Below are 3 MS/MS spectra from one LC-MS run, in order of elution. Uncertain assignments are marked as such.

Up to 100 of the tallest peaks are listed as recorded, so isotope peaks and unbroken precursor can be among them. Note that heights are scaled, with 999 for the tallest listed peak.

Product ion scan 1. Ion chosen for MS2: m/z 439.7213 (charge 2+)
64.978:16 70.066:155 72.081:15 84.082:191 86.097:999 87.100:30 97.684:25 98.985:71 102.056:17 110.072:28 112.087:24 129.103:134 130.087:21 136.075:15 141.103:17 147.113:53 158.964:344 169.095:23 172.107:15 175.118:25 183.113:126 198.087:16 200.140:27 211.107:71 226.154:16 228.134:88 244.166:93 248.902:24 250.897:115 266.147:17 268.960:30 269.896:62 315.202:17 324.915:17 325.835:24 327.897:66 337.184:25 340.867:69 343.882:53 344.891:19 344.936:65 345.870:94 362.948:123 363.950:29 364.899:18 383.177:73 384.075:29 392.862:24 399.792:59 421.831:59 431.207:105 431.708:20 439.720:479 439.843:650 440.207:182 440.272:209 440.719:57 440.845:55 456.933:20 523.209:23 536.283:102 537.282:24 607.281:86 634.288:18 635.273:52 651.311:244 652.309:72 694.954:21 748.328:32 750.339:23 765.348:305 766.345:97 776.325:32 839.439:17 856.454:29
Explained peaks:
y1 +K	147.113
y2 +P	244.166
y3 +A	315.202
y6 +D(+21.98)AQ	651.311
y7 +N	765.348
y7++	383.177
b2 +LN	228.134
b6	635.273
y1-H2O	129.103
y1-NH3	130.087
y2-H2O	226.154
y6-NH3	634.288
y7-NH3	748.328
b2-NH3	211.107
a2	200.140
a6	607.281
parent-NH3++	431.207
parent++	439.720
internal AP-CO	141.103
internal AP	169.095
immonium P	70.066
immonium K-NH3	84.082
immonium L/I	86.097
immonium L/I iso1	87.100
parent-NH3++ iso1	431.708
y6 iso1	652.309
y7 iso1	766.345
Proposed peptides:
1) LNDAQAPK with a sodium ion in place of a proton (+21.982 Da); the site is not settled (confidence 90%)

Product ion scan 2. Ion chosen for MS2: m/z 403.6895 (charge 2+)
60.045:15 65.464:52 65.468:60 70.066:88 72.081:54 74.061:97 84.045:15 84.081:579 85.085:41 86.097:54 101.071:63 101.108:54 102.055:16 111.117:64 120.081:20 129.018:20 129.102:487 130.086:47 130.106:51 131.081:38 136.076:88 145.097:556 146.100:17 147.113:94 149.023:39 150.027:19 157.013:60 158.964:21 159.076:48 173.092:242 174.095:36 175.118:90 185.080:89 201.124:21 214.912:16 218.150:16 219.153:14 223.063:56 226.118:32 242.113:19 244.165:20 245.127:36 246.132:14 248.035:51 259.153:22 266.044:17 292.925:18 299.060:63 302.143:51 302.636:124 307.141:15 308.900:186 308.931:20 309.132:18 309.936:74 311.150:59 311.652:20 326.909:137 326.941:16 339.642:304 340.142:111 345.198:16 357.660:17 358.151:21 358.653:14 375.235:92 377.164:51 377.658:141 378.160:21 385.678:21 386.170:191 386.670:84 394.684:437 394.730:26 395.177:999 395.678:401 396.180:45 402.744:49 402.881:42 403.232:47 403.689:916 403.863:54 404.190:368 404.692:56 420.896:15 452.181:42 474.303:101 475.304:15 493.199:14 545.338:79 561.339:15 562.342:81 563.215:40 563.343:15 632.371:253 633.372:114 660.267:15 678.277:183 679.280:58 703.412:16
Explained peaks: no ion series assigned
Proposed peptides: not identified

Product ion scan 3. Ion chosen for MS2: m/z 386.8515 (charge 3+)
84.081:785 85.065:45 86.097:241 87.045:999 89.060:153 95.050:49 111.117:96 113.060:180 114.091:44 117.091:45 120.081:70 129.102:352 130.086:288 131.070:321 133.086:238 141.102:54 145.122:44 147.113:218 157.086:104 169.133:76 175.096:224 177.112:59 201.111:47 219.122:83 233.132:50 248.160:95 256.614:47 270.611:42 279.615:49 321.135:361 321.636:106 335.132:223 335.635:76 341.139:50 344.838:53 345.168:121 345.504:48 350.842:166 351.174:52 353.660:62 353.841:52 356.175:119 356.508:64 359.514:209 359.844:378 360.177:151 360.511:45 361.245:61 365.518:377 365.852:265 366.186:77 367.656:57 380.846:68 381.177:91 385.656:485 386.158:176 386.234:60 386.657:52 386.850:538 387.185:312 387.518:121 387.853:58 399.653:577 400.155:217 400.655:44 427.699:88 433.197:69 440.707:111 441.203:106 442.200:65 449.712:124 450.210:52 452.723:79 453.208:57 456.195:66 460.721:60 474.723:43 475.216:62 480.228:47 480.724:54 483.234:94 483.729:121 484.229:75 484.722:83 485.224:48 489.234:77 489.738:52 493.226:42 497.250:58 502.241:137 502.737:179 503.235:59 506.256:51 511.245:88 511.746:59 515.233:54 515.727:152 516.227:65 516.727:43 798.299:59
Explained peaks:
y1 +K	147.113
y2 +T	248.160
y3 +L	361.245
y7++	449.712
y8++ +I	506.256
b6	798.299
y1-H2O	129.102
y1-NH3	130.086
y7-H2O++	440.707
y8-H2O++	497.250
a2	233.132
parent-CH4SO+++	365.518
parent-H2O+++	380.846
parent-NH3+++	381.177
parent+++	386.850
immonium K-NH3	84.081
immonium L/I	86.097
parent-CH4SO+++ iso1	365.852
parent-CH4SO+++ iso2	366.186
parent+++ iso1	387.185
parent+++ iso2	387.518
parent+++ iso3	387.853
y7++ iso1	450.210
Proposed peptides:
1) M(+15.99)IIQEELTK with a calcium ion in place of two protons (+37.947 Da) (unlocalised) (confidence 40%)
2) anything else (confidence 60%)

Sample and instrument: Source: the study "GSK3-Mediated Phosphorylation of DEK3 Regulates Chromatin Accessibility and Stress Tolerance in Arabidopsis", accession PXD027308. This sample is of Arabidopsis thaliana origin. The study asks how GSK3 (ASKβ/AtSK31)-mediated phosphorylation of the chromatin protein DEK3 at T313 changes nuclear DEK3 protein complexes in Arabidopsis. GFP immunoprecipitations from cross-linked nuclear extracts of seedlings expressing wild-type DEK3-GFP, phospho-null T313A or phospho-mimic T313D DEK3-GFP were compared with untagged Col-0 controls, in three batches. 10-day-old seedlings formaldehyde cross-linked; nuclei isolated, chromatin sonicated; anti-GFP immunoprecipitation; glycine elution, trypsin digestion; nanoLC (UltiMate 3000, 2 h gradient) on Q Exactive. Conditions of this sample: material: seedling nuclei; time: 10 days old; genotype: DEK3 T313A-GFP (phospho-null); treatment: GFP immunoprecipitation; extract: anti-GFP pull-down of cross-linked nuclear extract. Protease for the digest: trypsin. Acquired on Q Exactive with HCD.